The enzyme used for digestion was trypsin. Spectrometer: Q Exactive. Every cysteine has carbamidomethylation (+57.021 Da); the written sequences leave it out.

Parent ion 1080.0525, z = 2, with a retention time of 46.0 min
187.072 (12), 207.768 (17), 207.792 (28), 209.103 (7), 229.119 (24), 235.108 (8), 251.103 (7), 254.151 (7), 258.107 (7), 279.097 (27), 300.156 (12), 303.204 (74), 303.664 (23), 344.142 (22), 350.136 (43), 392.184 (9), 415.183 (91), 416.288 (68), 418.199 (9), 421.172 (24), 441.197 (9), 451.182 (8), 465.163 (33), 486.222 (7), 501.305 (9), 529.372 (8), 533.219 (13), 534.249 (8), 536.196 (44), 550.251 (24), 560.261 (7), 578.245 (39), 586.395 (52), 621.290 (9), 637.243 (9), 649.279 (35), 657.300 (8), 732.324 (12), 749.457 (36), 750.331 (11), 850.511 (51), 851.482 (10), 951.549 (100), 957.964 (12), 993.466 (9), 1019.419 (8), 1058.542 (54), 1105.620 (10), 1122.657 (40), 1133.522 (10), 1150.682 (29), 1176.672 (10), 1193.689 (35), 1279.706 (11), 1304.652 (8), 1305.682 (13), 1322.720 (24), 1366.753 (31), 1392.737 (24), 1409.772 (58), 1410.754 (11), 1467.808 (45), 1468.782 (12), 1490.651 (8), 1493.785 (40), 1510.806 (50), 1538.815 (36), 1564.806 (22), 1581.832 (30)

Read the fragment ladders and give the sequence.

A neutral mass of 2158.090 Da follows from the precursor at m/z 1080.0525 with charge 2+.

The y-ion series, read from the C-terminus, with a start of 19.018 (water plus a proton):
y? 303.204: +284.186 = a gap that may be K + R (this step gives no order)
y? 416.288: +113.084 = L/I
y? 529.372: +113.084 = L/I
y? 586.395: +57.023 = G
y? 749.457: +163.062 = Y
y? 850.511: +101.054 = T
y? 951.549: +101.038 = T
y? 1122.657: +171.108 = K(+43.01)
y? 1193.689: +71.032 = A
y? 1322.720: +129.031 = E
y? 1510.806: +188.086 = a gap that may be S + T (this step gives no order)
y? 1581.832: +71.026 = A
Subtract the last y ion from the whole peptide (MH+): 577.27 = unidentified residues

Take a proton (1.007) as the start and read the b series from the N-terminus:
b? 187.072: +186.065 = a gap that may be W, or A + D, or E + G (this step gives no order)
b? 300.156: +113.084 = L/I
b? 415.183: +115.027 = D
b? 578.245: +163.062 = Y
b? 649.279: +71.034 = A
b? 750.331: +101.052 = T

The complement of y 1322.720 lies 87.05 from b 750.331: S

Partial sequence: <gap 186.065>LDYATSEAK[Carbamyl]TTYGLL<gap 284.186>. Each L may be isoleucine.

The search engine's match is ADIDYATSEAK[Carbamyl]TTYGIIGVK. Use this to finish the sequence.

186.065: AD, 186.064 by calculation
284.186: GVK, 284.185 by calculation
Peptide mass: 2158.079 Da (calculated).

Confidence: highly likely, 90%
Peak labels:
b(2) 187.072
int DI 229.119
int YA 235.108
int DY-CO 251.103
int DY 279.097
b(3) 300.156
y(3) 303.204
int DYA 350.136
int IDY 392.184
b(4) 415.183
y(4) 416.288
int DYAT 451.182
y(5) 529.372
a(5) 550.251
b(5) 578.245
y(6) 586.395
a(6) 621.290
b(6) 649.279
b(7)-H2O 732.324
y(7) 749.457
b(7) 750.331
y(8) 850.511
y(9) 951.549
b(10)-H2O 1019.419
y(10)-NH3 1105.620
y(10) 1122.657
y(11)-NH3 1176.672
y(11) 1193.689
y(12) 1322.720
y(13)-NH3 1392.737
y(13) 1409.772
y(14)-NH3 1493.785
y(14) 1510.806
y(15)-NH3 1564.806
y(15) 1581.832